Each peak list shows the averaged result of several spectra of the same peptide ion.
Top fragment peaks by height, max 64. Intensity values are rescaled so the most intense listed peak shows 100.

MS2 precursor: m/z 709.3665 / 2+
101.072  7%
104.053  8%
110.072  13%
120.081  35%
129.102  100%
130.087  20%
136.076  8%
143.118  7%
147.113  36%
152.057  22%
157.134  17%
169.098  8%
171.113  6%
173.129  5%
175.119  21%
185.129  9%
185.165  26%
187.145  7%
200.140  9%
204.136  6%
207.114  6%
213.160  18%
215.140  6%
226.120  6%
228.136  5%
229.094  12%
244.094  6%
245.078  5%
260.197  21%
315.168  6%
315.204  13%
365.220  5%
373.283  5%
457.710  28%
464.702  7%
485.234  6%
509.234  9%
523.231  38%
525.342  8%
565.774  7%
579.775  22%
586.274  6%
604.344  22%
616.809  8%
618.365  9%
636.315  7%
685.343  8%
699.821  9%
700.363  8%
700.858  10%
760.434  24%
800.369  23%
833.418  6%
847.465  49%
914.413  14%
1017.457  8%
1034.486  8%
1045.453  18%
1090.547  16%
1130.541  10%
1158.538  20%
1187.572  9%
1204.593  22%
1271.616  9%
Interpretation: HRYEVN(+0.98)NMLLK, 98%
Modified residues: deamidation on N6
Molecular formula: C62H100N18O18S
Calculated monoisotopic mass: 1416.7184 Da
Cleavages seen: 7 of 10
Order taken from the database: H1-E4
What each peak is: 104.05 [imm M], 110.07 [imm H], 129.10 [y1-H2O], 130.09 [y1-NH3], 136.08 [imm Y], 147.11 [y1], 260.20 [y2], 373.28 [y3], 457.71 [b7++], 523.23 [b8++], 579.78 [b9++], 586.27 [b4], 618.37 [y5], 636.32 [b10++], 685.34 [b5], 700.36 [precursor-H2O++], 700.86 [precursor-NH3++], 800.37 [b6], 914.41 [b7], 1017.46 [a8], 1045.45 [b8], 1130.54 [a9], 1158.54 [b9], 1271.62 [b10]

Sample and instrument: Sample species: Escherichia coli. Spectra were acquired by HCD fragmentation.